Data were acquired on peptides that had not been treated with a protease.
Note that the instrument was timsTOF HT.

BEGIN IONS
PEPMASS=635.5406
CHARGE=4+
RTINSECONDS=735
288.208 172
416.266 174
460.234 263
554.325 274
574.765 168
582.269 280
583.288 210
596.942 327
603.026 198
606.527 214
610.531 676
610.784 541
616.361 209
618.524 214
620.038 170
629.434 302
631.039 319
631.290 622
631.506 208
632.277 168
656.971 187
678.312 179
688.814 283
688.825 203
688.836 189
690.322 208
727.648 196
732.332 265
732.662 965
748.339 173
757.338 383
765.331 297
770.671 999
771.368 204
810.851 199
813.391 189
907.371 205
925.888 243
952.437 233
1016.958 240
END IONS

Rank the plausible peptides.
TKDYQDFQHLDNDNDHHQLR
How sure: high, 99%

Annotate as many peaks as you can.
288.208: y2 | 416.266: y3 | 460.234: y7++ | 574.765: y9++ | 582.269: b9++ | 596.942: y14+++ | 631.039: precursor-H2O++++ | 631.290: precursor-NH3++++ | 632.277: y10++ | 688.814: y11++ | 732.332: y17+++ | 748.339: y12-H2O++ | 757.338: y12++ | 770.671: y18+++ | 810.851: b13++ | 952.437: y15++

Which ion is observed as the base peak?
m/z: 770.671 | Ion: y18+++ | Description: the last 18 residues (DYQDFQHLDNDNDHHQLR), charge 3+

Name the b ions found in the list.
b9 and b13.

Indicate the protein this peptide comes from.
Asialoglycoprotein receptor 1 (Asgr1, P34927), residues 2 to 21.